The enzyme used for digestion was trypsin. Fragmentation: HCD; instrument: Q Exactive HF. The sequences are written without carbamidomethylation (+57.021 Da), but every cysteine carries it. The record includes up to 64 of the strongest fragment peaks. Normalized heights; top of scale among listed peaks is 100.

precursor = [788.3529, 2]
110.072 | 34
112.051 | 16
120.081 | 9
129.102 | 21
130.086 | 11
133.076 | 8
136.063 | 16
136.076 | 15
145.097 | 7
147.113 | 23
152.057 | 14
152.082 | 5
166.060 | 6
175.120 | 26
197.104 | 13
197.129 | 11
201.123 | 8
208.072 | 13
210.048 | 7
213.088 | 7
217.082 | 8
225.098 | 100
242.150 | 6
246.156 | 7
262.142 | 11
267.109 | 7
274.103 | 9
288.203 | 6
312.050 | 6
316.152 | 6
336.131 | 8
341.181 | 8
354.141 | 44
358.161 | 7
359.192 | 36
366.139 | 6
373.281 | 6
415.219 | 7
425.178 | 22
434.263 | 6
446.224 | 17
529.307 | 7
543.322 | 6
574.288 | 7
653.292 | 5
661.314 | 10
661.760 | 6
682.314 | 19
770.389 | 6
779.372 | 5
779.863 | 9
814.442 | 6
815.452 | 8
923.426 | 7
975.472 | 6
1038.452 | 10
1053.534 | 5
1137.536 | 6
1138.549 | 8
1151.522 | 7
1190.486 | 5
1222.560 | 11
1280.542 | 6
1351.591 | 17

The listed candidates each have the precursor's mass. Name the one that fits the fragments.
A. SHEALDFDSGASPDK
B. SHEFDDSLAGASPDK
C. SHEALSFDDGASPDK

A - SHEALDFDSGASPDK. b and y ions matched in the spectrum: 14 for A, 9 for B and 12 for C.

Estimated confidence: 99%
Annotated peaks: 110.072 imm(H), 120.081 imm(F), 129.102 y(1)-18, 130.086 y(1)-17, 147.113 y(1), 197.104 a(2), 213.088 int(PD), 225.098 b(2), 262.142 y(2), 267.109 int(HE), 336.131 b(3)-18, 341.181 y(3)-18, 354.141 b(3), 359.192 y(3), 425.178 b(4), 446.224 y(4), 574.288 y(6), 653.292 b(6), 661.314 y(7), 1038.452 y(10), 1151.522 y(11), 1222.560 y(12), 1351.591 y(13)